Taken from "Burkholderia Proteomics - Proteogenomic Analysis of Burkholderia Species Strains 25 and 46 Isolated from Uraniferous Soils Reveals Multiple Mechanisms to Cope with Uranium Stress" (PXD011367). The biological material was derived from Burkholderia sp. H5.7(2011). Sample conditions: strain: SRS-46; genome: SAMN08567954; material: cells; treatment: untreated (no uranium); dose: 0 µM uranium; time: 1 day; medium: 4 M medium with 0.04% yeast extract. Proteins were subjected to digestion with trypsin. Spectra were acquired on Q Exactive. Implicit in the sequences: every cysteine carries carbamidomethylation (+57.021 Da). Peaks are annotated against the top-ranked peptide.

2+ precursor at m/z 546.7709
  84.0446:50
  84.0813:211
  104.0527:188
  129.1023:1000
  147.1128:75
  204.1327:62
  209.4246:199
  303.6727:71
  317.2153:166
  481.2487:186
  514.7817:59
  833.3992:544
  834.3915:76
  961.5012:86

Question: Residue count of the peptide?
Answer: Number of residues: 10.

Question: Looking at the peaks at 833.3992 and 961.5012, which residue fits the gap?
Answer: The spacing comes out at 128.1020. That corresponds to lysine (K), residue mass 128.0950.

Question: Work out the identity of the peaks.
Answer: y1+ +K at 147.1128, y2+ +G at 204.1327, y3+ +L at 317.2153, y8+ at 833.3992, y9+ +K at 961.5012, y9++ at 481.2487, y1-H2O+ at 129.1023, imm E-H2O at 84.0446, imm K-NH3 at 84.0813, imm M at 104.0527

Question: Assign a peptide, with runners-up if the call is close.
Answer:
* MKGTNEDLGK (prob. 99%)

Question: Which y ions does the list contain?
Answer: y1, y2, y3, y8 and y9.